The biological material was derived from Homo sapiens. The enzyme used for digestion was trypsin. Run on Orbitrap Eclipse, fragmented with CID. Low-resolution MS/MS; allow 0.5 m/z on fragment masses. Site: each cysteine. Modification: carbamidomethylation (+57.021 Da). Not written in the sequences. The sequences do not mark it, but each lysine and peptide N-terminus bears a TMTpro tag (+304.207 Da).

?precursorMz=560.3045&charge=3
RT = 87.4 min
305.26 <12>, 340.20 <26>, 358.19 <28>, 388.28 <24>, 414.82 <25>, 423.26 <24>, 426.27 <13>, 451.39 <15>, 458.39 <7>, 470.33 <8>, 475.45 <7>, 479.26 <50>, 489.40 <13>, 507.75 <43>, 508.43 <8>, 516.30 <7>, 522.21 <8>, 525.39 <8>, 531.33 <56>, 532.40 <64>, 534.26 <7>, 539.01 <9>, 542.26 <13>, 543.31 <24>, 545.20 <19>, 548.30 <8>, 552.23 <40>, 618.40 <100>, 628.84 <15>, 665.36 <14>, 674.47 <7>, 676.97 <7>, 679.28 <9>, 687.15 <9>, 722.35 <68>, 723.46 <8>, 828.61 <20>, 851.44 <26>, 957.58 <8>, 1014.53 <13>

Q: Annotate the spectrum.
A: 423.26 -> y(3) +TM(+15.99)R | 552.23 -> y(4) +E | 665.36 -> y(5) +L | 722.35 -> y(6) +G | 851.44 -> y(7) +E | 426.27 -> y(7)++ | 531.33 -> y(9)++ +PL | 489.40 -> b(2) +AL | 618.40 -> b(3) +E | 828.61 -> b(5) +PL | 414.82 -> b(5)++ | 957.58 -> b(6) +E | 479.26 -> b(6)++ | 1014.53 -> b(7) +G | 507.75 -> b(7)++ | 628.84 -> b(9)++ +LE | 679.28 -> b(10)++ +T | 534.26 -> y(4)-H2O | 522.21 -> y(9)-H2O++ | 470.33 -> b(6)-H2O++ | 723.46 -> y(6) M+1

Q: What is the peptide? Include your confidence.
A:
1) ALEPLEGLETM(+15.99)R | 99%

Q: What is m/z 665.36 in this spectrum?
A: Ion y(5) is the peak at m/z 665.36: the last 5 residues (LETMR), charge 1+.

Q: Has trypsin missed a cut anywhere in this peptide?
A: Missed cleavages: none.

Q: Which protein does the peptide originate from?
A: DNA-3-methyladenine glycosylase (MPG, P29372), residues 183 to 194.

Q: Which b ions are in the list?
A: b2, b3, b5, b6, b7, b9 and b10.